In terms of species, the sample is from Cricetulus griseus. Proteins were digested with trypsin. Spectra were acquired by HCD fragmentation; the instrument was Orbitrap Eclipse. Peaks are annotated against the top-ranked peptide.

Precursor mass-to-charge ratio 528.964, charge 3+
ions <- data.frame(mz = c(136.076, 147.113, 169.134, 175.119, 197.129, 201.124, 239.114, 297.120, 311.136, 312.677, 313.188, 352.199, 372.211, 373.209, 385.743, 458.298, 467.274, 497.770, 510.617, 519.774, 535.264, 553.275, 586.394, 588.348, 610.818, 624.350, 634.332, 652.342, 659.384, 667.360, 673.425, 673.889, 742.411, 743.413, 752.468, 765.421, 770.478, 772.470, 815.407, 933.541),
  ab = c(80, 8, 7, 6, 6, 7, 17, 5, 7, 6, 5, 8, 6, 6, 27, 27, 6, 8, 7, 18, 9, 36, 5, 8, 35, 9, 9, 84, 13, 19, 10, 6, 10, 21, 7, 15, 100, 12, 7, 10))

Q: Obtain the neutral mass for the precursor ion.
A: The calculation (m/z − 1.00728) × 3 returns 1583.870 Da.

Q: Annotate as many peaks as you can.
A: 136.076 (Y immonium) | 147.113 (y1) | 201.124 (int. LS) | 239.114 (b2) | 313.188 (int. PSK) | 352.199 (b3) | 385.743 (y7 2+) | 458.298 (y4) | 467.274 (y8 2+) | 535.264 (b5-H2O) | 553.275 (b5) | 586.394 (y5) | 624.350 (a6) | 634.332 (b6-H2O) | 652.342 (b6) | 673.425 (y6) | 673.889 (y12 2+) | 742.411 (y13 2+) | 752.468 (y7-H2O) | 770.478 (y7) | 815.407 (b7) | 933.541 (y8)

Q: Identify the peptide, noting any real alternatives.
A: THLSNVYPSKPLTK, 0.99

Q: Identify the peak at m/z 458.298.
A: Identity of m/z 458.298: y4 - the last 4 residues (PLTK), charge 1+.

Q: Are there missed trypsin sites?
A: Missed cleavages: none.

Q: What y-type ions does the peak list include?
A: y1, y4, y5, y6, y7, y8, y12 and y13.

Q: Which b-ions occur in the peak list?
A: b2, b3, b5, b6 and b7.